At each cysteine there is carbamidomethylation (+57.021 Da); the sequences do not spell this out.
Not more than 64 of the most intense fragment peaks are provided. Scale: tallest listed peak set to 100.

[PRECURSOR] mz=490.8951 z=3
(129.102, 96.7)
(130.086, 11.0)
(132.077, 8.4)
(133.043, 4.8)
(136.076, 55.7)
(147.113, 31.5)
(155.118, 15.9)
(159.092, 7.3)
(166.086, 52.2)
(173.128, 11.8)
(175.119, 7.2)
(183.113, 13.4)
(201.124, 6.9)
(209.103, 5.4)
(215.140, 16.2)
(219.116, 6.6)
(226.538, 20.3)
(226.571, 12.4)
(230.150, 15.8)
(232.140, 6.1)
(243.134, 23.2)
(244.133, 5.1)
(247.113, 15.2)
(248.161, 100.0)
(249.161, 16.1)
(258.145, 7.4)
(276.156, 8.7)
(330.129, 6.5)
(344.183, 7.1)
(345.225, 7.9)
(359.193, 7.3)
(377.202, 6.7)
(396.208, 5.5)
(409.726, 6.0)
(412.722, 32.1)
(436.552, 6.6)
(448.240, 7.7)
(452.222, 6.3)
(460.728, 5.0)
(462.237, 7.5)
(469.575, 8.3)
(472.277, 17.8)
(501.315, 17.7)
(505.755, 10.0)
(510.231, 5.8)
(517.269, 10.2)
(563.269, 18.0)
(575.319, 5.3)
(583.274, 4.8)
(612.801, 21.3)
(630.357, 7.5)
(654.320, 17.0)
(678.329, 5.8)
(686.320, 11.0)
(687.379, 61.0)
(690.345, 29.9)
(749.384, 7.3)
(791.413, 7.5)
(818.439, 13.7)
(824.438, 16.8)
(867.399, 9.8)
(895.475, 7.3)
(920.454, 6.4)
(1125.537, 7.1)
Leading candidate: NCYLELCKNEK
P(correct): 0.99
Modified residues: only the fixed ones; Formula: C61H99N17O21S2; Calculated mass: 1469.6643 Da; Matched intensity: 26%; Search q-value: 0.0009; Source protein: Thymidylate kinase (tmk, H9UC40); Measured neutral mass: 1469.663 Da
Ions assigned:
| m/z | ion |
|---|---|
| 129.102 | y(1)-H2O |
| 130.086 | y(1)-NH3 |
| 133.043 | imm(C(cam)) |
| 136.076 | imm(Y) |
| 147.113 | y(1) |
| 258.145 | y(2)-H2O |
| 276.156 | y(2) |
| 396.208 | y(6)(2+) |
| 452.222 | y(7)-NH3(2+) |
| 460.728 | y(7)(2+) |
| 517.269 | y(8)(2+) |
| 678.329 | y(5) |
| 791.413 | y(6) |
| 920.454 | y(7) |

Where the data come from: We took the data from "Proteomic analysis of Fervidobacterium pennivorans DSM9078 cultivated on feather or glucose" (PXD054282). Material from Fervidobacterium pennivorans DSM 9078 was analysed. enzyme=trypsin. Acquired on Orbitrap Exploris 480.